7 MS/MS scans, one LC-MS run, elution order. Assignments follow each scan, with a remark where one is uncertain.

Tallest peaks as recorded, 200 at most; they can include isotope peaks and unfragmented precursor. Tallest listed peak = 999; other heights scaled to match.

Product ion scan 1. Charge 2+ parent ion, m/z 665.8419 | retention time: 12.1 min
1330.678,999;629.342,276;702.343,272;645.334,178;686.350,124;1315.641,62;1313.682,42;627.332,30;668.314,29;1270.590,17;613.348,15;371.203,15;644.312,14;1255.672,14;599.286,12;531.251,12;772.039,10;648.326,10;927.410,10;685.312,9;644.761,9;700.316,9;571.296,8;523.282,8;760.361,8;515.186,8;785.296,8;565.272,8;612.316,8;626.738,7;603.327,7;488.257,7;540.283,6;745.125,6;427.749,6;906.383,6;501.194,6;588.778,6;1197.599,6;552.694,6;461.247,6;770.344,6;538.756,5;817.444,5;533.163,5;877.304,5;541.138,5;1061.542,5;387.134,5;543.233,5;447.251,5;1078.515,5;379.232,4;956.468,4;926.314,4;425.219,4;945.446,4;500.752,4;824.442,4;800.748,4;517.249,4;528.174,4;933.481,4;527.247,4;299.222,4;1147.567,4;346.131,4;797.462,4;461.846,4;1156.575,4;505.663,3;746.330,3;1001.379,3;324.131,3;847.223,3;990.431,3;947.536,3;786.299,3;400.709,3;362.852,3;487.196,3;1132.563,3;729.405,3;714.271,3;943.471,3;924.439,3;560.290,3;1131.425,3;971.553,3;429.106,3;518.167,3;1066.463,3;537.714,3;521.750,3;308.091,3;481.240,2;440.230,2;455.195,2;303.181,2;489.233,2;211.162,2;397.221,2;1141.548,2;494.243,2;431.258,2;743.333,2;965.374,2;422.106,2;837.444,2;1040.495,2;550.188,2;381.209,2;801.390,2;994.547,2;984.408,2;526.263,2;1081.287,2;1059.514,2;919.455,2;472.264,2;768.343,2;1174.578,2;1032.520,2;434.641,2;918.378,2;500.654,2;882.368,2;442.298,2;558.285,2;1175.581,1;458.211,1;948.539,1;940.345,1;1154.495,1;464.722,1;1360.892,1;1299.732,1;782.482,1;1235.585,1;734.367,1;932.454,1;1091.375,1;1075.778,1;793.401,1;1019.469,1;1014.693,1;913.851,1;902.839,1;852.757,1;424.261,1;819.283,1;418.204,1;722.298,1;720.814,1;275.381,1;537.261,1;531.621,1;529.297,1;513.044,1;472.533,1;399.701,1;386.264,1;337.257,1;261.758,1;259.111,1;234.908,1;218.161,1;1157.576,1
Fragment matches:
645.33	y5
760.36	y6 +D
1174.58	y10
371.20	b3 +RVD
686.35	b6 +TVD
1059.51	b9 +PP(ox)Y
1156.58	b10 +P
418.20	y3-NH3
531.25	y4-NH3
743.33	y6-NH3
521.75	b9-NH3++
1330.68	p
1157.58	b10 isotope
1175.58	y10 isotope
Candidate sequences:
1. RVDTVDPP(ox)YPR (prob. 15%)
2. RVDTVDPPYP(ox)R (prob. 15%)
3. RVDTVDP(ox)PYPR (prob. 5%)

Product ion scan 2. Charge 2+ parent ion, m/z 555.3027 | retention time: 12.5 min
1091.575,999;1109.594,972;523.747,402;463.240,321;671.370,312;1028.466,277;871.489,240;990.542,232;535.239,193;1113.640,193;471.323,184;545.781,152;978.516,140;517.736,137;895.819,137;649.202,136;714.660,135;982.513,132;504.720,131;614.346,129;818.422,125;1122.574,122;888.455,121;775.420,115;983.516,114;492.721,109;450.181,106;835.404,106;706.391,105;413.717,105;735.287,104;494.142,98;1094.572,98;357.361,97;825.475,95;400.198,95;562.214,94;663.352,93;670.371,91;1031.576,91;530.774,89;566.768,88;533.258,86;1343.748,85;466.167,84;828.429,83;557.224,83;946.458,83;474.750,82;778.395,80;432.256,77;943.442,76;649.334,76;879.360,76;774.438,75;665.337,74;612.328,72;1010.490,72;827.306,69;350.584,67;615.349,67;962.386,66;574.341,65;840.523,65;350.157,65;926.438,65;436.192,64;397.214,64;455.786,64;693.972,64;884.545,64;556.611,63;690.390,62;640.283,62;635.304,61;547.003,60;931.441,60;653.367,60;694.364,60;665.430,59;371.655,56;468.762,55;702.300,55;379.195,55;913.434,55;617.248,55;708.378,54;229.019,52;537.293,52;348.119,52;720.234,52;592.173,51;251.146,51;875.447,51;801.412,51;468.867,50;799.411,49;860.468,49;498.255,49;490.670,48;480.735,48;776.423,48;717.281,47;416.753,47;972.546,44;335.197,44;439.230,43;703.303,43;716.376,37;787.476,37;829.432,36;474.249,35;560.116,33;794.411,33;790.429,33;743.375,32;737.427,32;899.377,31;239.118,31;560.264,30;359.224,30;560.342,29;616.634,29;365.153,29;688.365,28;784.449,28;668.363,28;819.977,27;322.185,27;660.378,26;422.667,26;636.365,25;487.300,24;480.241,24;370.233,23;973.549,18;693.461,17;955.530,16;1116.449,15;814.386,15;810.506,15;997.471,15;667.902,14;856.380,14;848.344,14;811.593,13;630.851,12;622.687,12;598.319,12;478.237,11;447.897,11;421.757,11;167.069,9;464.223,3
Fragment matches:
614.35	y5
671.37	y6 +G
784.45	y7 +L
871.49	y8 +S
972.55	y9 +T
239.12	b2 +HT
439.23	b4 +SL
706.39	b7 +GPL
653.37	y6-H2O
478.24	b5-H2O
688.37	b7-H2O
1109.59	p
615.35	y5 isotope
973.55	y9 isotope
Candidate sequences:
1. HTSLGPLE(cam)AK (prob. 35%)

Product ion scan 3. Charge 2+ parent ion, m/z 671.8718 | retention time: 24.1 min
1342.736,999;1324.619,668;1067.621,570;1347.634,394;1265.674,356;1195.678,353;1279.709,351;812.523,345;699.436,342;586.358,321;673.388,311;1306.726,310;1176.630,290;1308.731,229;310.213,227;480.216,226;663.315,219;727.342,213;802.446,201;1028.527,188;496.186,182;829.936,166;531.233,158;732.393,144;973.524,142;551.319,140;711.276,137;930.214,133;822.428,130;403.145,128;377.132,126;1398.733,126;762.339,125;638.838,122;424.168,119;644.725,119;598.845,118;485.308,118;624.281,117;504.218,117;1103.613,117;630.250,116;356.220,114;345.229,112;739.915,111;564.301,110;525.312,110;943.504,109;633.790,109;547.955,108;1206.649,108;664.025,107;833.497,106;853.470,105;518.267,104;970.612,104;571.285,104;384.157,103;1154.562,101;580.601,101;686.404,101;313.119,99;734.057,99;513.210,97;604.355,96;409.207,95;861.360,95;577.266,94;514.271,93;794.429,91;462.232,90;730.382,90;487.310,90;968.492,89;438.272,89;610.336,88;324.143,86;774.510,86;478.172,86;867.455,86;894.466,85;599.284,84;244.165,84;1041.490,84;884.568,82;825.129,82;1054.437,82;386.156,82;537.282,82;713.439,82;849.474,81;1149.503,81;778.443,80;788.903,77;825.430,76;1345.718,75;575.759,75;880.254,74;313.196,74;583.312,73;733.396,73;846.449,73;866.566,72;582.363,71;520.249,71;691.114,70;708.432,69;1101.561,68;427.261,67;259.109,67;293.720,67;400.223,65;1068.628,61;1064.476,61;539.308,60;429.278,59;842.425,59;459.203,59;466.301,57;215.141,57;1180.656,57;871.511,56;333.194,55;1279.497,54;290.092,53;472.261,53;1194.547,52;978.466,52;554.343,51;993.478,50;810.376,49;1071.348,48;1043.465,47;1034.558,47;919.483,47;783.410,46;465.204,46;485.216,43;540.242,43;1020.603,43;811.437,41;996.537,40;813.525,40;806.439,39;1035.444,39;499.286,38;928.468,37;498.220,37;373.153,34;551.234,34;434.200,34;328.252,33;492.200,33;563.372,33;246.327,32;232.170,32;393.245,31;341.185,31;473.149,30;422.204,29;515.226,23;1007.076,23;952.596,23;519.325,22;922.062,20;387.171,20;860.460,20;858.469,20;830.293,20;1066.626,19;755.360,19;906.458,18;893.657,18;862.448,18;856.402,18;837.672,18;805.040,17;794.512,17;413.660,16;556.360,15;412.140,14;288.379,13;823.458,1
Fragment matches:
244.17	y2 +PK
485.31	y4 +IQ
586.36	y5 +T
699.44	y6 +L
812.52	y7 +I
970.61	y9 +SA
1067.62	y10 +N(-nh3)
1195.68	y11 +Q
373.15	b3 +FQN(-nh3)
794.51	y7-H2O
952.60	y9-H2O
525.31	y10-H2O++
259.11	b2-NH3
513.21	b5-H2O
1342.74	p
813.53	y7 isotope
1068.63	y10 isotope
Candidate sequences:
1. FQN(-nh3)SAILTIQPK (prob. 70%)

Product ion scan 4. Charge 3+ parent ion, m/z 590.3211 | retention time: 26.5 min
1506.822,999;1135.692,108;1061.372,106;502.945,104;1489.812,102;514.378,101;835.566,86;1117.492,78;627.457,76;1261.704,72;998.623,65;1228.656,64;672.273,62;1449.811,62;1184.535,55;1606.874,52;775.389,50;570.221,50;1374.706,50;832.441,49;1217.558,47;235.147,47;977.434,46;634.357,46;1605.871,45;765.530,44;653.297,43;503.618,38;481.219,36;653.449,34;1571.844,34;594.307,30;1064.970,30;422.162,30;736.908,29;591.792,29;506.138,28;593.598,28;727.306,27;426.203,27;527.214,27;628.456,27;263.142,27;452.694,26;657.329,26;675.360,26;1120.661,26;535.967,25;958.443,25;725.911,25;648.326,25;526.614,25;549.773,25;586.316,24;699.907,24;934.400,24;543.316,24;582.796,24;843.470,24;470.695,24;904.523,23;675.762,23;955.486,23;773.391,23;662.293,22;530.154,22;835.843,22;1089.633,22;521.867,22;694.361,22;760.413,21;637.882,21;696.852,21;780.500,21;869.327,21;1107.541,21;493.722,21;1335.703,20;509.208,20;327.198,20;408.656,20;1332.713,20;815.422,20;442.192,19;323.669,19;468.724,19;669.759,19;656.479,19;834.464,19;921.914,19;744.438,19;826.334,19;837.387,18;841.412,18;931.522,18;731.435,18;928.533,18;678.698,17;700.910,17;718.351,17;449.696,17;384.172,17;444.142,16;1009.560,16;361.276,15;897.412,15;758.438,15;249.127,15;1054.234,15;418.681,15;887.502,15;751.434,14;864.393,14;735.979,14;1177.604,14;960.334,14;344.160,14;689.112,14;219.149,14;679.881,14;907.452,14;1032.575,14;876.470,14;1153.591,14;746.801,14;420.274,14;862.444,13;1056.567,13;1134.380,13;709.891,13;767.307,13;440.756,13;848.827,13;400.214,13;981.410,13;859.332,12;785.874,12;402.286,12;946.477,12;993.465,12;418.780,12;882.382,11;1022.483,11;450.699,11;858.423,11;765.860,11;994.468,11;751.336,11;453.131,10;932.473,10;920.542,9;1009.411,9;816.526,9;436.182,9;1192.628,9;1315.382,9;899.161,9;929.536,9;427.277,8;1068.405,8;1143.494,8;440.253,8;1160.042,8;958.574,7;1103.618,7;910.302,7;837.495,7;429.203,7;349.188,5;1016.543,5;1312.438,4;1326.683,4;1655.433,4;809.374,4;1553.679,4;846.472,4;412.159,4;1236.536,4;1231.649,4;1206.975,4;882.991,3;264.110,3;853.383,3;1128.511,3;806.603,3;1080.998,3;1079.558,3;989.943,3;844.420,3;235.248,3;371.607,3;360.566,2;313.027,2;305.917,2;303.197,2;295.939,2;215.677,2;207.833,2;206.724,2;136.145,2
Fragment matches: no assignments
Candidate sequences: none found

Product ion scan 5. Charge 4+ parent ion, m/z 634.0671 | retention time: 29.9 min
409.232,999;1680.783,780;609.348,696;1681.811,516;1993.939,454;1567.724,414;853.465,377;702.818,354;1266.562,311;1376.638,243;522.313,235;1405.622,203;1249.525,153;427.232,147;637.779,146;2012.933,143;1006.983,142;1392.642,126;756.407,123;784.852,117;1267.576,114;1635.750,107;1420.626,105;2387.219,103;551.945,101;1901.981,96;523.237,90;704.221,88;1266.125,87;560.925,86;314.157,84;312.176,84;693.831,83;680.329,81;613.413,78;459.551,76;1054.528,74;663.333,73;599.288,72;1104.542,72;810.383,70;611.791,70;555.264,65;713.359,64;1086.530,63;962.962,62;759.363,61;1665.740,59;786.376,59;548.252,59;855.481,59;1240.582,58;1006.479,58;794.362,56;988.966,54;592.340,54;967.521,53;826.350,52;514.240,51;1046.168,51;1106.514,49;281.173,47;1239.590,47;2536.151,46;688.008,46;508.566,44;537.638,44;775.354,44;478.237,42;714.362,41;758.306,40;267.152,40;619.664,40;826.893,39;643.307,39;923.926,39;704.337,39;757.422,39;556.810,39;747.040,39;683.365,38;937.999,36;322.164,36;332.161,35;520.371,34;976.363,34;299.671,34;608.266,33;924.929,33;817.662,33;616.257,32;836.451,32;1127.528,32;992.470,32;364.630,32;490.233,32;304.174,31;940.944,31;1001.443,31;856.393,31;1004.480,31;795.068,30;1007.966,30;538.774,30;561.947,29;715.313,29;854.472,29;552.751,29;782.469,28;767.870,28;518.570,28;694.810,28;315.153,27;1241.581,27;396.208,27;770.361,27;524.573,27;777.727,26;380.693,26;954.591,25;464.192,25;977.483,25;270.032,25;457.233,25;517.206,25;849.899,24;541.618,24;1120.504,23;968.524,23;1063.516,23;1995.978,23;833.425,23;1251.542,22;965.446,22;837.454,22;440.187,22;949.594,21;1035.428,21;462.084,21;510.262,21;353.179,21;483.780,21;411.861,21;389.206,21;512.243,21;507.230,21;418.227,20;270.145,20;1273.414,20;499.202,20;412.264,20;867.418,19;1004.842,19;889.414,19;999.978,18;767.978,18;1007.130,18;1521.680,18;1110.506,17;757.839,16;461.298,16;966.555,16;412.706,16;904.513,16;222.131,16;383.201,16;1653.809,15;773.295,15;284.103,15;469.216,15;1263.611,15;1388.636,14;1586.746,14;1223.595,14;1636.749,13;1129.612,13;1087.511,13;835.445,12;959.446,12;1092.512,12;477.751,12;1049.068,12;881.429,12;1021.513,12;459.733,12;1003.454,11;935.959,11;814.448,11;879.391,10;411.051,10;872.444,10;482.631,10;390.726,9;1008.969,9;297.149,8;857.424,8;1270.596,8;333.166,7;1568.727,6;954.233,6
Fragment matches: no assignments
Candidate sequences: no reliable match

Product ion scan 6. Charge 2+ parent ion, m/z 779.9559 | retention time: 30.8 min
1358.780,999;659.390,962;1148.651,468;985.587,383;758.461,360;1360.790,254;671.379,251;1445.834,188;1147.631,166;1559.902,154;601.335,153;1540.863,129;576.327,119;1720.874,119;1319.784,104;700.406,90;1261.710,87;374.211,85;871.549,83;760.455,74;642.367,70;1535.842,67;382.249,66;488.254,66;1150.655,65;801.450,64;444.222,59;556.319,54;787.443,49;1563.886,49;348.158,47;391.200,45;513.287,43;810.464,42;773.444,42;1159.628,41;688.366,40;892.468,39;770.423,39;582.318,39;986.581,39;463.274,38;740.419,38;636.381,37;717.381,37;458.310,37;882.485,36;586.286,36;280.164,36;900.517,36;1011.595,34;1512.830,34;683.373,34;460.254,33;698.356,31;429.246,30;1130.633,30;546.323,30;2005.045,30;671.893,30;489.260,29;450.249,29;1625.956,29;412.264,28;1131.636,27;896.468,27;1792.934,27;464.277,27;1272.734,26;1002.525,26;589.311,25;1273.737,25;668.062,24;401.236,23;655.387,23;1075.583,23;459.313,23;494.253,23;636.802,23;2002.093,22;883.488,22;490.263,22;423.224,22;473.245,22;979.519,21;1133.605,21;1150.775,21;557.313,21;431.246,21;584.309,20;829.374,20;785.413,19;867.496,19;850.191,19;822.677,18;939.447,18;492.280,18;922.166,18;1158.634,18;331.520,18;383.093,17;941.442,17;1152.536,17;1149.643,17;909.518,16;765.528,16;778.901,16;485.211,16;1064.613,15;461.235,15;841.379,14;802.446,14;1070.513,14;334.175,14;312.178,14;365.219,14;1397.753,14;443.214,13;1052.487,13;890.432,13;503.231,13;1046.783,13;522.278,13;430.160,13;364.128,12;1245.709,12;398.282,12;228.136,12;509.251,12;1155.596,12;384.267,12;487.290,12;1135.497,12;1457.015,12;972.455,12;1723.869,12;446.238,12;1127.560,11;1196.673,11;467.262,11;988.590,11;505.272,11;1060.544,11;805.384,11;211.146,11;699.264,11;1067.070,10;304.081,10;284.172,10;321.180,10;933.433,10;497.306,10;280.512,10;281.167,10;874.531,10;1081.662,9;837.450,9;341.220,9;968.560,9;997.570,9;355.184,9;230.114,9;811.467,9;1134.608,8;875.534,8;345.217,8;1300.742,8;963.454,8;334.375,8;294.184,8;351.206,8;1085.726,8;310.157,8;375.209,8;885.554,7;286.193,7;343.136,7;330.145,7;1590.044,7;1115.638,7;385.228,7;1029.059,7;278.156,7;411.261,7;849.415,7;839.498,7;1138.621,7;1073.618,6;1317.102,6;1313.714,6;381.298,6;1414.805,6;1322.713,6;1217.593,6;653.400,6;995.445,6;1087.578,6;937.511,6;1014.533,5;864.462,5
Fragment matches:
278.16	y2 +MK
463.27	y3 +K(cam)
659.39	y5 +PV
758.46	y6 +V
871.55	y7 +L
985.59	y8 +N
1148.65	y9 +Y
1358.78	y11 +PI
1445.83	y12 +S
411.26	b4
688.37	b6 +YN
801.45	b7 +L
900.52	b8 +V
997.57	b9 +P
446.24	y3-NH3
642.37	y5-NH3
968.56	y8-NH3
671.38	y11-NH3++
280.16	b3-H2O
556.32	b5-H2O
211.15	internal-PI
228.14	internal-NL
391.20	internal-IYN
488.25	internal-PIYN
490.26	internal-YNLV
513.29	internal-PVK(cam)M
601.34	internal-PIYNL
700.41	internal-PIYNLV
281.17	b3-H2O isotope
489.26	internal-PIYN isotope
802.45	b7 isotope
Candidate sequences:
1. LSPIYNLVPVK(cam)MK (prob. 50%)
2. LSPIYNLVPVKM(cam)K (prob. 20%)

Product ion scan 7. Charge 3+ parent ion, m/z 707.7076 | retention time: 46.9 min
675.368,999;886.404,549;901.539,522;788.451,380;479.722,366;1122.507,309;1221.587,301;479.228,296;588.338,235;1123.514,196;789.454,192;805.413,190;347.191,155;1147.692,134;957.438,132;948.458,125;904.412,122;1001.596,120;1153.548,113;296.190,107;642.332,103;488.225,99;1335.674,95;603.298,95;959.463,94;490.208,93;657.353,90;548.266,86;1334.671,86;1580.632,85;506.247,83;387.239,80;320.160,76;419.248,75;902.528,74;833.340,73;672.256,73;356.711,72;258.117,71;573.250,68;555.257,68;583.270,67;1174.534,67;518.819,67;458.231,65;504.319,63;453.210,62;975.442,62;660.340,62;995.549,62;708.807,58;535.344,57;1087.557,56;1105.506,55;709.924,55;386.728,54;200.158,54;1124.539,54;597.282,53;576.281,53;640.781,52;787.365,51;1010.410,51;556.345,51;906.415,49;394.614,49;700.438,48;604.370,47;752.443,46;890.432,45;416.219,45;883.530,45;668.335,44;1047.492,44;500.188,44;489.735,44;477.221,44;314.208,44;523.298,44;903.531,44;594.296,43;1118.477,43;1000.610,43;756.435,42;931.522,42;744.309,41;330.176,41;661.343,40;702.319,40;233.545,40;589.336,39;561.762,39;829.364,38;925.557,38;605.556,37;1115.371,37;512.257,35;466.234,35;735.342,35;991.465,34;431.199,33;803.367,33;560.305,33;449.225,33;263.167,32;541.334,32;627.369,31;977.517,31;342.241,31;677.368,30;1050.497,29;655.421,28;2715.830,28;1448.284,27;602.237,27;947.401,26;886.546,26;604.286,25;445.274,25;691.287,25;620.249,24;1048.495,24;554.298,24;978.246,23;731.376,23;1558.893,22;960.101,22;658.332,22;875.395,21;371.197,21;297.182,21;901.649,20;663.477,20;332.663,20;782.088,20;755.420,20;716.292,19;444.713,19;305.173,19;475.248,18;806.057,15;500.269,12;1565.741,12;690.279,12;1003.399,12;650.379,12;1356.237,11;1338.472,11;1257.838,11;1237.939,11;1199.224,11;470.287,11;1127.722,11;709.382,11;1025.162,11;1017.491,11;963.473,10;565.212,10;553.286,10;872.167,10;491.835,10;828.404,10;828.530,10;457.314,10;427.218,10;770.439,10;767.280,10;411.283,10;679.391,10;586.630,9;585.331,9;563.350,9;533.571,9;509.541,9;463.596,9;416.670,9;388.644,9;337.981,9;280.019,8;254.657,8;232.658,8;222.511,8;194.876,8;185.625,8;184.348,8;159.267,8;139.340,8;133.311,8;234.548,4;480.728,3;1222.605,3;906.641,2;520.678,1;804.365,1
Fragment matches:
347.19	y3 +EAK
475.25	y4 +Q
588.34	y5 +L
675.37	y6 +S
788.45	y7 +I
901.54	y8 +L
1000.61	y9 +V
1147.69	y10 +F
752.44	y14++
458.23	y4-NH3
657.35	y6-H2O
658.33	y6-NH3
770.44	y7-H2O
883.53	y8-H2O
995.55	y18-NH3++
672.26	b6-NH3
886.40	b8-NH3
957.44	b9-NH3
479.23	b9-NH3++
314.21	internal-LIS
320.16	internal-TAF
431.20	internal-DMAL
589.34	y5 isotope
789.45	y7 isotope
Candidate sequences:
1. NEKDMALTAFVLISLQEAK (prob. 90%)
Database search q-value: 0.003

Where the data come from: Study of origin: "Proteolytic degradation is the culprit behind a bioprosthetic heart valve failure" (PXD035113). organism=Homo sapiens. Leaflet tissue homogenised in T-PER with protease inhibitors, acetone precipitation, urea, DTT/iodoacetamide, trypsin digestion, C18 ZipTip desalting; nanoUHPLC C18 (Bruker Fifteen column), timsTOF Pro DDA-PASEF, positive mode. Protease: trypsin.